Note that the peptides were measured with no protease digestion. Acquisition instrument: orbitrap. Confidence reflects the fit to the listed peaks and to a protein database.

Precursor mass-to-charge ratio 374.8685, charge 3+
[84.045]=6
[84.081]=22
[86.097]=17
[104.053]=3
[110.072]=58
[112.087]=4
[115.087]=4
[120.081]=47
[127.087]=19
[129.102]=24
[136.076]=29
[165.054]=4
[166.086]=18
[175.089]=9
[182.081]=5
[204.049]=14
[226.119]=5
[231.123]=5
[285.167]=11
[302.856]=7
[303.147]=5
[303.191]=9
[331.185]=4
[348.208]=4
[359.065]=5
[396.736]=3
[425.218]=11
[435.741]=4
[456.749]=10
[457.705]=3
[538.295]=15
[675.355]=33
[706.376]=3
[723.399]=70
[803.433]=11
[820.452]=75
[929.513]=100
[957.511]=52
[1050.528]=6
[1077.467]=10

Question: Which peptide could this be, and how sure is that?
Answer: RQQRPGPHF
Confidence: 0.99
Alternatives: n/a

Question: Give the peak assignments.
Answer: 166.09: y1; 303.15: y2; 285.17: b2; 723.40: b6; 820.45: b7; 957.51: b8; 706.38: b6-NH3; 803.43: b7-NH3; 929.51: a8; 84.05: imm(Q-NH3); 110.07: imm(H); 112.09: imm(R-NH3); 120.08: imm(F)

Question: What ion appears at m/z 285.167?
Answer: m/z 285.167 is assigned as b2, that is, the first 2 residues (RQ), charge 1+.

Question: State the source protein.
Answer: Homeodomain-interacting protein kinase 2 (HIPK2, Q9H2X6), residues 1024 to 1032.